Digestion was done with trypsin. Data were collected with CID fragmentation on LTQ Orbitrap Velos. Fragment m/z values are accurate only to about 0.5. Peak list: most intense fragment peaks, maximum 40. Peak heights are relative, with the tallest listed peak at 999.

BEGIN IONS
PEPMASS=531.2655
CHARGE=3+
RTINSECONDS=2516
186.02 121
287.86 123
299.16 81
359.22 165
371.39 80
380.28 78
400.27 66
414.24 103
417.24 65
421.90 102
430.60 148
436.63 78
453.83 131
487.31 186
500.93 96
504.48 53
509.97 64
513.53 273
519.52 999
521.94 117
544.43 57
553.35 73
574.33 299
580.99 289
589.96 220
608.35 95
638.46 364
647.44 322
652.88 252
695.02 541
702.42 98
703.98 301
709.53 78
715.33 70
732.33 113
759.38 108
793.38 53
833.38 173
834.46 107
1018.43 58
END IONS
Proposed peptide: ANLDGGGFTGQSQALR, 0.99
PTMs: none | Monoisotopic mass: 1590.7750 Da | Precursor error: -0.2 ppm | Matched intensity: 75% | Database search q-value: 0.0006 | Precursor neutral mass: 1590.775 Da | Residues whose order the peaks leave open: A1-N2
Annotation:
186.02 b2
287.86 y5^2
299.16 b3
359.22 y3
380.28 y7^2
414.24 b4
417.24 b9^2
421.90 y8-H2O^2
430.60 y8^2
436.63 b10-H2O^2
487.31 y4
500.93 b11-H2O^2
504.48 y9^2
509.97 b11^2
544.43 b12-H2O^2
553.35 b12^2
574.33 y5
580.99 y12-H2O^2
589.96 y12^2
608.35 b13-H2O^2
638.46 y13-H2O^2
647.44 y13^2
652.88 b14^2
695.02 y14-H2O^2
702.42 y6
703.98 y14^2
709.53 b15^2
715.33 b8-NH3
732.33 b8
759.38 y7
833.38 b9
834.46 b9 iso1
1018.43 b11